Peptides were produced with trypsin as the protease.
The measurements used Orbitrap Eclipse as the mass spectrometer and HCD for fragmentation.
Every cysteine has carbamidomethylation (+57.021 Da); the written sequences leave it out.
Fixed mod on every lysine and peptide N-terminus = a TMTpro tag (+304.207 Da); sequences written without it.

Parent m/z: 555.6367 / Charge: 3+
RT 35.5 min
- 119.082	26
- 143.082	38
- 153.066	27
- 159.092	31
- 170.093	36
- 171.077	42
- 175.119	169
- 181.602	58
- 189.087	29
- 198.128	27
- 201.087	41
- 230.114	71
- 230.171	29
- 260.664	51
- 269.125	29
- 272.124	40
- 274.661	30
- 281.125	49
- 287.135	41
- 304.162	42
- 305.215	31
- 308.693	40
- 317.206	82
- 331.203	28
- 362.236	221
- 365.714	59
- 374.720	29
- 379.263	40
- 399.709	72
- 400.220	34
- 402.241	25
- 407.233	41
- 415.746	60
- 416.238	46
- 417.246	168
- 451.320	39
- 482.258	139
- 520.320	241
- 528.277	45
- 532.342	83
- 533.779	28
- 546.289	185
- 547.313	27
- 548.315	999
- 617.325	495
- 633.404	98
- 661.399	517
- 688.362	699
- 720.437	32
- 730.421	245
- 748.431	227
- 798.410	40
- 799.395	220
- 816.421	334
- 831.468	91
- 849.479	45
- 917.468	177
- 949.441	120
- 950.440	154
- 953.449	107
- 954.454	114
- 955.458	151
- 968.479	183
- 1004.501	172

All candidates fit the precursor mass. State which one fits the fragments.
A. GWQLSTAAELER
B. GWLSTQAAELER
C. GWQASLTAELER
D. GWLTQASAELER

(B)
Compare the matched b and y ions: 8 for A, 14 for B, 9 for C and 9 for D.

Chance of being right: 99%
Peak labels: 143.082 is AA internal, 159.092 is immonium W, 171.077 is ST-H2O internal, 175.119 is y1, 189.087 is ST internal, 201.087 is AE internal, 230.114 is TQ internal, 272.124 is AAE internal, 287.135 is y2-NH3, 304.162 is y2, 305.215 is cleaved tag, 362.236 is b1, 399.709 is y7-H2O^2+, 400.220 is y3-NH3, 417.246 is y3, 520.320 is a2, 528.277 is y4-H2O, 546.289 is y4, 548.315 is b2, 617.325 is y5, 633.404 is a3, 661.399 is b3, 688.362 is y6, 720.437 is a4, 730.421 is b4-H2O, 748.431 is b4, 798.410 is y7-H2O, 799.395 is y7-NH3, 816.421 is y7, 831.468 is b5-H2O, 849.479 is b5, 917.468 is y8, 1004.501 is y9